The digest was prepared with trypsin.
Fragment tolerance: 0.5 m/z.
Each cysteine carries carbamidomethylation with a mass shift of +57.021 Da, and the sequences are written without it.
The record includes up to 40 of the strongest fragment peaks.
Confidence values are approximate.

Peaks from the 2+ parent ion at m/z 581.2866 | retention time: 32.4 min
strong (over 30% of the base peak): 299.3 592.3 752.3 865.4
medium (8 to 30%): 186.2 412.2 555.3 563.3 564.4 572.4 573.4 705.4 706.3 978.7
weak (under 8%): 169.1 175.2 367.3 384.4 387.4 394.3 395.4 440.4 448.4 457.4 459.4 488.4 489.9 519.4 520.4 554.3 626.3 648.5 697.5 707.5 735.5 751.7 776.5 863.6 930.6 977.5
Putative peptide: ALNSAGEAICR (0.99)
Molecular formula: C46H80N16O17S | Share of listed intensity explained: 26% | Observed mass: 1160.559 Da | Order not shown by the fragments: A1-L2, I9-C10
Interpreted peaks:
* 299.3 = b3
* 572.4 = parent-H2O++
* 705.4 = y6
* 519.4 = y4
* 648.5 = y5
* 776.5 = y7
* 863.6 = y8
* 626.3 = b7-NH3
* 457.4 = b5
* 697.5 = b8-NH3
* 440.4 = b5-NH3
* 448.4 = y3
* 175.2 = y1
* 977.5 = y9